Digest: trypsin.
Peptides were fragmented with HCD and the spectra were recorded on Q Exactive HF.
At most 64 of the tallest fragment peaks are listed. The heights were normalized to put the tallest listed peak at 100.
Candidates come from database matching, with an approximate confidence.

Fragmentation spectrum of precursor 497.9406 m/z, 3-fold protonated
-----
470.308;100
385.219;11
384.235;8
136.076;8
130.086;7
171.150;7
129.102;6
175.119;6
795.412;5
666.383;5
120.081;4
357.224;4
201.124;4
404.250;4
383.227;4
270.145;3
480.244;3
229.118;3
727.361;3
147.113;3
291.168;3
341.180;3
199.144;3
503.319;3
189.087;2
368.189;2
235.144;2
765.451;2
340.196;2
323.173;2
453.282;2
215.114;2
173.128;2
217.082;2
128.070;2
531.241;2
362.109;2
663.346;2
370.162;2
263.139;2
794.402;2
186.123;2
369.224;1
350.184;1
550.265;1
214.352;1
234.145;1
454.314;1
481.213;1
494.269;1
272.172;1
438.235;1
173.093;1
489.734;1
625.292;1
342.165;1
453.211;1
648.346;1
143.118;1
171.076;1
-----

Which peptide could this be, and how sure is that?
  SEGKEPVVYVLGSK (0.99)

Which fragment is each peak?
imm(Y) at 136.076 | y1-NH3 at 130.086 | y1-H2O at 129.102 | y6 at 666.383 | y4 at 404.250 | y7 2+ at 383.227 | b7 at 727.361 | y1 at 147.113 | y3 at 291.168 | y5 at 503.319 | a2 at 189.087 | y7 at 765.451 | b2 at 217.082 | b5 at 531.241 | y2 at 234.145

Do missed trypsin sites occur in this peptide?
1 found, after K4.

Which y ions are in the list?
y1, y2, y3, y4, y5, y6 and y7.

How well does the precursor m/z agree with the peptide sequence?
Theoretical m/z = 497.9400, thus error = +1.3 ppm.